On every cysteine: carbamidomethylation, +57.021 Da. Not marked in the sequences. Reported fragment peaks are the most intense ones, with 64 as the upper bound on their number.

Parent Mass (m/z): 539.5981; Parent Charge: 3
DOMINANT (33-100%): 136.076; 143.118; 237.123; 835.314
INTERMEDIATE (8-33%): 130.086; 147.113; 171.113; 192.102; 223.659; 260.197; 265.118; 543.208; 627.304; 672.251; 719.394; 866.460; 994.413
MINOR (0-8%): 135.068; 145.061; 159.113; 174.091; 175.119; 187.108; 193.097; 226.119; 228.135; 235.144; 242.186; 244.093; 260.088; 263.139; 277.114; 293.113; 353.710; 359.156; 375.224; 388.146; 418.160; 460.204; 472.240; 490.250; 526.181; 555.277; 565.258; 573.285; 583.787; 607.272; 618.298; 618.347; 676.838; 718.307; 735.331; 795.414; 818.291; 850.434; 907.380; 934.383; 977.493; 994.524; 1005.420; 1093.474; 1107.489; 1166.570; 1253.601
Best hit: TYVSGDQFTKDDIK
Estimated confidence: very strong, 99%
Mods: none; Formula: C71H109N17O26; Monoisotopic mass: 1615.7730 Da; Precursor error: -0.3 ppm; Protein match: Elongation factor 1-beta 1 (KK1_016497, A0A151T4L0); Observed mass: 1615.772 Da
Identified fragments: a2+ 237.123; immonium Y 136.076; y2+ 260.197; b2+ 265.118; y1+ 147.113; y1-NH3+ 130.086; y6+ 719.394; y11++ 627.304; y7+ 866.460; int SGD 260.088; int YV-CO 235.144; y4+ 490.250; y3+ 375.224; y8-NH3+ 977.493; y12++ 676.838; y11+ 1253.601; int VS-CO 159.113; int TKDD 460.204; int KDD 359.156; y5+ 618.347; int VS 187.108; y2-H2O+ 242.186; y10++ 583.787; y10+ 1166.570; int SGDQ 388.146; y8+ 994.524; y4-H2O+ 472.240; y9++ 555.277; int DQ 244.093; int SG 145.061; int YV 263.139; y11-H2O++ 618.298

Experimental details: Source organism: Cajanus cajan. Experimental condition: material: leaf. Digestion: trypsin. Run on Q Exactive HF.